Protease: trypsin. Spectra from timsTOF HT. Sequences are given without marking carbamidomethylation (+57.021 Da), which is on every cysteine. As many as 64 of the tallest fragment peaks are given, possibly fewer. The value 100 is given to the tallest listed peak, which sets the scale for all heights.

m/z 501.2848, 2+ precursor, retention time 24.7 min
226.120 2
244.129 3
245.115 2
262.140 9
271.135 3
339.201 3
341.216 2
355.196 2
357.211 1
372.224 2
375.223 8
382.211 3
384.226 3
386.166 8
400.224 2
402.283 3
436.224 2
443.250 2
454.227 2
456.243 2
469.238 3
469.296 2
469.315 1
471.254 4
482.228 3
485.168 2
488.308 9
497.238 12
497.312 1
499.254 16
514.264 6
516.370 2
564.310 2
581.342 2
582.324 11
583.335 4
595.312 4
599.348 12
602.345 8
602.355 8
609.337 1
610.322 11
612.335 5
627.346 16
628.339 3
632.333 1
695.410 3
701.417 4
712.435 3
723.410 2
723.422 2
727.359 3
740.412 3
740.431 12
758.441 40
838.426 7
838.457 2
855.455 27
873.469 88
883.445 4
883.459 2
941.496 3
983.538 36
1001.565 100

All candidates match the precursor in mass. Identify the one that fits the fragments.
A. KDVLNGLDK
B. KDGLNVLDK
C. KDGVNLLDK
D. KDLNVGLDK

C fits best.

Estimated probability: 99%
Marked peaks: 262.14 is y2 | 375.22 is y3 | 488.31 is y4 | 602.36 is y5 | 701.42 is y6 | 758.44 is y7 | 873.47 is y8 | 244.13 is b2 | 400.22 is b4 | 514.26 is b5 | 627.35 is b6 | 740.43 is b7 | 855.46 is b8 | 245.12 is y2-NH3 | 357.21 is y3-H2O | 226.12 is b2-H2O | 382.21 is b4-H2O | 497.24 is b5-NH3 | 609.34 is b6-H2O | 610.32 is b6-NH3 | 723.41 is b7-NH3 | 838.43 is b8-NH3 | 372.22 is a4 | 599.35 is a6 | 712.44 is a7 | 1001.57 is prec | 341.22 is internal NLL | 384.23 is internal GVNL | 386.17 is internal DGVN | 456.24 is internal NLLD